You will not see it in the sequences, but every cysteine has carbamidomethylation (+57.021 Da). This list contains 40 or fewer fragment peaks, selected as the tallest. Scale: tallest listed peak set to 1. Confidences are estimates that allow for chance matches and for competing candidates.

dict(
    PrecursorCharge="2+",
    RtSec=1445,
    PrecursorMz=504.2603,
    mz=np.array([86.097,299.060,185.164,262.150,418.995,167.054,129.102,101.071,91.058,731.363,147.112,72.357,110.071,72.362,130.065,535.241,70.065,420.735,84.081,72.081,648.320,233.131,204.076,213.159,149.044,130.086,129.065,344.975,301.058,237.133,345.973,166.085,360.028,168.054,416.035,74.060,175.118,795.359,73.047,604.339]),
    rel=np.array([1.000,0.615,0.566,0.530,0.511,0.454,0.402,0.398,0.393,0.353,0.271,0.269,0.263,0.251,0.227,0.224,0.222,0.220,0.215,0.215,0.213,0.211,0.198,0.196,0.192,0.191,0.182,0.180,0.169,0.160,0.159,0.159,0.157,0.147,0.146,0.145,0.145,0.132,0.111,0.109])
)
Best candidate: IVM[Oxidation]LTGDSR
Probability: 99%
Other possibilities: none found
Mods: oxidation on M3 | Theoretical neutral mass: 1006.5117 Da | Error: -5.6 ppm | Explained intensity: 34% | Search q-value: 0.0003 | Neutral mass: 1006.506 Da
Ions assigned:
ion	m/z
imm(V)	72.08
imm(T)	74.06
imm(L/I)	86.10
y1	175.12
a2	185.16
b2	213.16
y2	262.15
y5	535.24
y6	648.32
y7-CH4SO	731.36
y7	795.36

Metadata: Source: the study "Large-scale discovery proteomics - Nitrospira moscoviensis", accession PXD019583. Species: Nitrospira moscoviensis. Proteolysis was carried out with trypsin. Measurements were performed with Q Exactive as the instrument.